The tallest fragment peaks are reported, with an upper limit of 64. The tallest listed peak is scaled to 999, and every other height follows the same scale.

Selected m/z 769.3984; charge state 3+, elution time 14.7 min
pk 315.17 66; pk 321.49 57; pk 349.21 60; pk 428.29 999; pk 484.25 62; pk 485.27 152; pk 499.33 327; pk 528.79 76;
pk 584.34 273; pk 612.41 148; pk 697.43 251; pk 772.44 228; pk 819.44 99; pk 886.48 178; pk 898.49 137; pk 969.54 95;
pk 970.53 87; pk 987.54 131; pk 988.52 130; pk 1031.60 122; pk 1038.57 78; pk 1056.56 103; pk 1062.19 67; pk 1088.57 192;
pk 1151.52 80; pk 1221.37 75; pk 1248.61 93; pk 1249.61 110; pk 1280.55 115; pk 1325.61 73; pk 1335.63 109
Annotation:
428.29 → y4
499.33 → y5
612.41 → y6
772.44 → y7
886.48 → y8
987.54 → y9
1088.57 → y10
1248.61 → y11
1335.63 → y12
485.27 → b4
584.34 → b5
697.43 → b6
349.21 → b6++
898.49 → b8
969.54 → b9
1056.56 → b10
528.79 → b10++
1038.57 → b10-H2O
315.17 → internal-LSN
1249.61 → y11 13C
Candidates:
1. KDIQVLSNASC[+57.0215]TTNC[+57.0215]LAPLAK picked at isotope +2 (confident)
Elemental formula: C96H166N28O33S2; Monoisotopic mass: 2303.1614 Da; Matched intensity: 80%; Measured neutral mass: 2305.173 Da (M+2 peak); Order not fixed by the main ion series: K1-Q4, S7-N8, P18-K21

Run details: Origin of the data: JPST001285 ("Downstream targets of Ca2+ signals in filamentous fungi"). Sample details: organism: Aspergillus nidulans. The enzyme used for digestion was trypsin. Measured on Q Exactive (HCD).